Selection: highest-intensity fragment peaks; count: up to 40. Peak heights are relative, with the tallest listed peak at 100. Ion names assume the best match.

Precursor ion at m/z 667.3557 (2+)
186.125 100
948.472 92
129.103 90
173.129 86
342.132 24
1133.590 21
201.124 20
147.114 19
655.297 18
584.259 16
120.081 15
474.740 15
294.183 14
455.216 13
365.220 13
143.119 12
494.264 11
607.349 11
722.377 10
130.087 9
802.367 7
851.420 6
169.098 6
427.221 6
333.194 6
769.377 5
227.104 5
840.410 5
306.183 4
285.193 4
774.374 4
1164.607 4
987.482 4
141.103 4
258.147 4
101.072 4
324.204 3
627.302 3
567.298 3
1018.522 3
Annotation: 147.114 y1 +K, 294.183 y2 +F, 365.220 y3 +A, 494.264 y4 +E, 607.349 y5 +I, 722.377 y6 +D, 851.420 y7 +E, 948.472 y8 +P, 474.740 y8(2+), 1133.590 y10 +GK, 567.298 y10(2+), 201.124 b2 +TV, 258.147 b3 +G, 129.103 y1-H2O, 130.087 y1-NH3, 173.129 a2, 186.125 internal GK, 227.104 internal PE, 285.193 internal VGK, 342.132 internal PED, 455.216 internal PEDI, 584.259 internal PEDIE, 655.297 internal PEDIEA, 120.081 imm F
Peptide call: TVGKPEDIEAFK
ID confidence: 99%
Monoisotopic mass: 1332.6925 Da | Precursor mass error: +3.2 ppm | Share of listed intensity explained: 89% | Bonds covered: 10 of 11

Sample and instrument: The origin of the sample is Homo sapiens. Fragmented using HCD.